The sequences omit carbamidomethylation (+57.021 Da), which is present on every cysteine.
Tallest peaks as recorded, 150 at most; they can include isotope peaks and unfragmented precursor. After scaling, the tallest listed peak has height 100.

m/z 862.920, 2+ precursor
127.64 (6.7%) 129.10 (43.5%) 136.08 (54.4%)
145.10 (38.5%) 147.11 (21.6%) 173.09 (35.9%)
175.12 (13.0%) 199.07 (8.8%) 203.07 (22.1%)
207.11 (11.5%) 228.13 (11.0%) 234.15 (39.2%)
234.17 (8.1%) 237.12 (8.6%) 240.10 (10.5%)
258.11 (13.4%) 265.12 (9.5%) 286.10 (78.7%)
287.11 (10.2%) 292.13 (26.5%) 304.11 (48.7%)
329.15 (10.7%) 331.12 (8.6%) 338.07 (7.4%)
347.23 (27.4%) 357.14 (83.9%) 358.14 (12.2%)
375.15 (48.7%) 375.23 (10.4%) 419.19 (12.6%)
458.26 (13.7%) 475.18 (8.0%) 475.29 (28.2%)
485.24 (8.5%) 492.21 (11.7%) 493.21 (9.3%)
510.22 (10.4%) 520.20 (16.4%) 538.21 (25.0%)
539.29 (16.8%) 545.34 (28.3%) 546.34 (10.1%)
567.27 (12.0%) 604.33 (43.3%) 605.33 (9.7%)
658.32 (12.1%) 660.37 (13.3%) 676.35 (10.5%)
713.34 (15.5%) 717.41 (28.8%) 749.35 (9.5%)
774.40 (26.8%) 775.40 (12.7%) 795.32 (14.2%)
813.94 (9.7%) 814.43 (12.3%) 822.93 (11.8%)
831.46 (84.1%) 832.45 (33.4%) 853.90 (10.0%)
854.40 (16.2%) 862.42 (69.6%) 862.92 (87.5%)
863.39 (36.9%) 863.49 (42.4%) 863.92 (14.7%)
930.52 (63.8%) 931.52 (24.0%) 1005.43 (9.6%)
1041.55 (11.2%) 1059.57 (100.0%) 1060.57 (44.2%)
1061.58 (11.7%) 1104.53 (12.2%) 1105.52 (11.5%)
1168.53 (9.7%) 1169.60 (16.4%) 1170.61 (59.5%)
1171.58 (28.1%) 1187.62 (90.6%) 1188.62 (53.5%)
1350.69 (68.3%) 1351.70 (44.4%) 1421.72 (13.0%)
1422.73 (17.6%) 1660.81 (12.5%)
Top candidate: SDTAYQEVNLEQLSK
Confidence in the match: 99%
Formula: C73H117N19O29
Calculated mass: 1723.8265 Da
Matched intensity: 74%
Backbone bonds with an ion: 13 of 14
Taxon: Bacillus atrophaeus
Measured neutral mass: 1723.825 Da
Residues the ladder does not order: S1-D2
Peak annotations:
147.11: y1 +K
234.15: y2 +S
347.23: y3 +L
475.29: y4 +Q
604.33: y5 +E
717.41: y6 +L
831.46: y7 +N
930.52: y8 +V
1059.57: y9 +E
1187.62: y10 +Q
1350.69: y11 +Y
1421.72: y12 +A
203.07: b2 +SD
304.11: b3 +T
375.15: b4 +A
538.21: b5 +Y
795.32: b7 +QE
129.10: y1-18
458.26: y4-17
814.43: y7-17
1041.55: y9-18
1170.61: y10-17
286.10: b3-18
357.14: b4-18
520.20: b5-18
510.22: a5
854.40: precursor-17(2+)
862.92: precursor(2+)
145.10: int TA-28
173.09: int TA
228.13: int NL
240.10: int QE-18
258.11: int QE
292.13: int YQ
485.24: int NLEQ
492.21: int AYQE
136.08: Y immonium
287.11: b3-18 iso1
358.14: b4-18 iso1
605.33: y5 iso1
832.45: y7 iso1
931.52: y8 iso1
1060.57: y9 iso1
1061.58: y9 iso2
1188.62: y10 iso1
1351.70: y11 iso1
1422.73: y12 iso1

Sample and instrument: Source species: Bacillus atrophaeus ATCC 9372. The sample: strain: ATCC 9372; material: spores; extract: SDS-PAGE single band, trypsin digest. Proteins were digested with trypsin. Measurements were performed with Q Exactive HF as the instrument.